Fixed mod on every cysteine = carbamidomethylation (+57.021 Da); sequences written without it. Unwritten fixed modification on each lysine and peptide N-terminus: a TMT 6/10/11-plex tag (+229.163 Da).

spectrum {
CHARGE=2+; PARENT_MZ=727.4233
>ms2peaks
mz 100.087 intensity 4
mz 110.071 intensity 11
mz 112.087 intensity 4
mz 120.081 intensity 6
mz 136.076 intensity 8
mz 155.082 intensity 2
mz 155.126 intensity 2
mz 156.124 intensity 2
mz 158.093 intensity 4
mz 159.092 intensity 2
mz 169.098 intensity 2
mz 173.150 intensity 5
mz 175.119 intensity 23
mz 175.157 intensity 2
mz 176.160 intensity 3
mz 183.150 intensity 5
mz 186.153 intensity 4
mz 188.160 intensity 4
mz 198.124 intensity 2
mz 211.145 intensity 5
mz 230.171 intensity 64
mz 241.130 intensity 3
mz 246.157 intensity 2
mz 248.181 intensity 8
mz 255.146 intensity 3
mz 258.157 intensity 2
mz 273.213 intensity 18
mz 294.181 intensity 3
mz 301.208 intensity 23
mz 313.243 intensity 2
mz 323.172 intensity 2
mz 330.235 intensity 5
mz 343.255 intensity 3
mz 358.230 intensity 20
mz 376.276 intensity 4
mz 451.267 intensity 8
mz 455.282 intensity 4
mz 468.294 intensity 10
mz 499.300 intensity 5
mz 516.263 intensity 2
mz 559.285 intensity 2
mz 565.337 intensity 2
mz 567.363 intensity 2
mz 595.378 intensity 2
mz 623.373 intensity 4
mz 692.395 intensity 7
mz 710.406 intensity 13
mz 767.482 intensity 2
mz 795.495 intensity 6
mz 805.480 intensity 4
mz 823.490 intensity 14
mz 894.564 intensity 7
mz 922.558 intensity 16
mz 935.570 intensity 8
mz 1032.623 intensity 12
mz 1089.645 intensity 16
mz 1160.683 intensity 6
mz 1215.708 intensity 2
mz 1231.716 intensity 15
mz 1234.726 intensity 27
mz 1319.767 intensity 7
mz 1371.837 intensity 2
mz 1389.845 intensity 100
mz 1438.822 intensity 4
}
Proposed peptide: AGPPASIVPLM[Oxidation]R 0.99
Modified residues: oxidation on M11
Explained intensity: 51%
Backbone bonds with an ion: 8 of 11
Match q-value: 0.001
Protein: Serine/threonine-protein kinase PAK 4 (PAK4, O96013)
Location: 575-586
Organism: Homo sapiens
Neutral mass: 1452.832 Da
Stretches of unproven order: P4-A5, P9-M11
Marked peaks:
112.087	R-NH3 immonium
158.093	y1-NH3
175.119	y1
230.171	whole tag
258.157	y2-CH4SO
273.213	a1
301.208	b1
323.172	GPPA internal
330.235	a2
358.230	b2
455.282	b3
468.294	y4-CH4SO
565.337	PPASIV internal
567.363	y5-CH4SO
595.378	a5
623.373	b5
692.395	b6-H2O
710.406	b6
767.482	y7-CH4SO
795.495	a7
805.480	b7-H2O
823.490	b7
894.564	a8
922.558	b8
935.570	y9-CH4SO
1032.623	y10-CH4SO
1089.645	y11-CH4SO

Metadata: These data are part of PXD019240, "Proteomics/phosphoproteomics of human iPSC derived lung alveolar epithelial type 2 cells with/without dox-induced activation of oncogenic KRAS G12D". The sample is from Homo sapiens. Proteins were proteolysed with trypsin. Mass spectrometer used: Q Exactive HF-X. Fragment peaks have been charge-reduced to 1+ wherever their charge could be determined.